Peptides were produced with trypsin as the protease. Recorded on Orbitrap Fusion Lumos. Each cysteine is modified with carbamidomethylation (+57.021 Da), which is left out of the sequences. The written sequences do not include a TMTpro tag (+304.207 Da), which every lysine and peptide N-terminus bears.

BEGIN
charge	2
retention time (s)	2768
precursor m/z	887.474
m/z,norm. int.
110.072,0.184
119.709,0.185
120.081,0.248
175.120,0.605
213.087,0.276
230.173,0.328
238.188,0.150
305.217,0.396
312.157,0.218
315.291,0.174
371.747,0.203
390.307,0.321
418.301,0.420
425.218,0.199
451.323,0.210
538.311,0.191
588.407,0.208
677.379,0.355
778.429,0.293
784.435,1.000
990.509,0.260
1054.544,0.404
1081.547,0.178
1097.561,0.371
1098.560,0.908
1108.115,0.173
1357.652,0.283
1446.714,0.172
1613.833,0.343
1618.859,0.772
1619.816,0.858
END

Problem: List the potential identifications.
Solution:
1) LSGDTPDVFISYR (confident)

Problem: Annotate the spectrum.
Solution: 120.081 (F immonium), 175.120 (y_1), 305.217 (whole tag), 312.157 (int(PDV)), 390.307 (a_1), 418.301 (b_1), 425.218 (y_3), 677.379 (b_4), 778.429 (b_5), 784.435 (y_6), 990.509 (b_7), 1097.561 (y_9)

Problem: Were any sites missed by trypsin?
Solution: No missed sites.

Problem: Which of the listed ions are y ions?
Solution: y1, y3, y6 and y9.

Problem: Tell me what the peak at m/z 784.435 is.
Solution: What appears at m/z 784.435 is y_6, namely the last 6 residues (VFISYR), charge 1+.